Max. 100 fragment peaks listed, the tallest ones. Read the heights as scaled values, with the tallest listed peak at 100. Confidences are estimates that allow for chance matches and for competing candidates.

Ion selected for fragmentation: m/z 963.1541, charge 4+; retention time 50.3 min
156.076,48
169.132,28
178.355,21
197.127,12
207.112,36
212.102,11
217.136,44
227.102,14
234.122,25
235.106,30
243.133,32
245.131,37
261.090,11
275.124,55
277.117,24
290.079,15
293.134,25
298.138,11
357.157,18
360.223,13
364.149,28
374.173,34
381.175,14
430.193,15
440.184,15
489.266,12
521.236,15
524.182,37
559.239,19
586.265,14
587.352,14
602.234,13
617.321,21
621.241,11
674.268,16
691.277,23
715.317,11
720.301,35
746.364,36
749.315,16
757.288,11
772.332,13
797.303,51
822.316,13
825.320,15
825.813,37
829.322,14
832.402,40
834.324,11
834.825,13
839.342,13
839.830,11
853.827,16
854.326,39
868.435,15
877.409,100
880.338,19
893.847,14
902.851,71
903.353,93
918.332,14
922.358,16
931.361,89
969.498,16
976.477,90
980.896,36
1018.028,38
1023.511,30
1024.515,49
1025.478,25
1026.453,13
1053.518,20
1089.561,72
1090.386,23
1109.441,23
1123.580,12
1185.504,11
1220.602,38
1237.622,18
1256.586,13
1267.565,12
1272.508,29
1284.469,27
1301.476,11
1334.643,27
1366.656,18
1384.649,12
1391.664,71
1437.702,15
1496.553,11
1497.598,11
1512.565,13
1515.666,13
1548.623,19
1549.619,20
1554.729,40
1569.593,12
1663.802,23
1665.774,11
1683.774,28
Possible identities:
1. SFEC(+57.02)PVC(+57.02)TQYFELEVVGPGGPPDGHGDEDDEHHH (0.99)
Mods: carbamidomethylation on C4 and carbamidomethylation on C7 | Chemical formula: C165H229N45O59S2 | Monoisotopic mass: 3848.5744 Da | Mass error: +3.4 ppm | Share of listed intensity explained: 41% | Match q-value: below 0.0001 | Measured neutral mass: 3848.587 Da
Ions assigned:
mz,ion
903.353,y17++ 13C
931.361,y18++
902.851,y17++
275.124,y2-H2O
797.303,y14++
156.076,y1
854.326,y16++
825.813,y15++
524.182,b4
207.112,a2
980.896,y19++
720.301,b6
235.106,b2
1272.508,b10
364.149,b3
1284.469,y11
293.134,y2
1090.386,y9
1109.441,b9
1549.619,b12 13C
880.338,b7
1548.623,b12
559.239,y4
357.157,internal-C(+57.02)PV
674.268,y5
922.358,y18-H2O++
440.184,internal-YFE
521.236,internal-PGGPPD
430.193,y3
586.265,internal-PVC(+57.02)TQ
918.332,y7
893.847,y17-H2O++
602.234,y17+++
621.241,b5
212.102,internal-GPG
1496.553,y13

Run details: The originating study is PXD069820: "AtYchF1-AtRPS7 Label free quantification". The sample is from Arabidopsis thaliana. Experimental condition: material: whole seedlings; time: 11 days old. Digestion was done with trypsin. Spectra from Orbitrap Fusion Lumos, fragmentation method HCD.